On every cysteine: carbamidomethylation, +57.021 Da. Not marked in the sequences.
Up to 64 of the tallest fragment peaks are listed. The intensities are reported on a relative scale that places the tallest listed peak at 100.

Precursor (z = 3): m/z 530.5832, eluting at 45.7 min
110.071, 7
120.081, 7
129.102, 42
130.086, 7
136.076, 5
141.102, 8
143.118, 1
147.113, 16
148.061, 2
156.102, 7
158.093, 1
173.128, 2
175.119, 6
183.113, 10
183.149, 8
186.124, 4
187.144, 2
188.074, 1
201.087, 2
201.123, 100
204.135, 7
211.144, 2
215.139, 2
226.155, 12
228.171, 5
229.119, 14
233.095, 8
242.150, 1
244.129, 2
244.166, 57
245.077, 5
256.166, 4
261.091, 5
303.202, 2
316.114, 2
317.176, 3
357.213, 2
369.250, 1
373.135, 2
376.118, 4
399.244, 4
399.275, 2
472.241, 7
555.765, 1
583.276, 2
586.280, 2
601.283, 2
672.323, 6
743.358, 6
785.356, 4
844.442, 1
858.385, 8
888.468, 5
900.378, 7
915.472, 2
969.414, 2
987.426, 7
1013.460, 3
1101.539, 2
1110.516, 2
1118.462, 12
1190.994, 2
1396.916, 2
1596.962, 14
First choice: DLMEDAAEDKLDPK
How sure: very strong, 99%
PTMs: none; Theoretical neutral mass: 1588.7291 Da; Precursor error: -0.8 ppm; Bond coverage: 7 of 13; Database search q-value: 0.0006; Observed mass: 1588.728 Da; Order not shown by the fragments: D1-L2, M3-E4, D5-A6, E8-K10, L11-D12
Ions assigned: 147.113 y1, 244.166 y2, 844.442 y7, 915.472 y8, 1101.539 y10, 229.119 b2, 1118.462 b10, 129.102 y1-H2O, 130.086 y1-NH3, 226.155 y2-H2O, 201.123 a2, 201.087 internal AE, 233.095 internal ME-CO, 244.129 internal DK, 245.077 internal ED, 261.091 internal ME, 316.114 internal EDA, 357.213 internal DKL, 376.118 internal MED, 472.241 internal DKLD

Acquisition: Biological source: Schistosoma mansoni. Proteins were subjected to digestion with trypsin.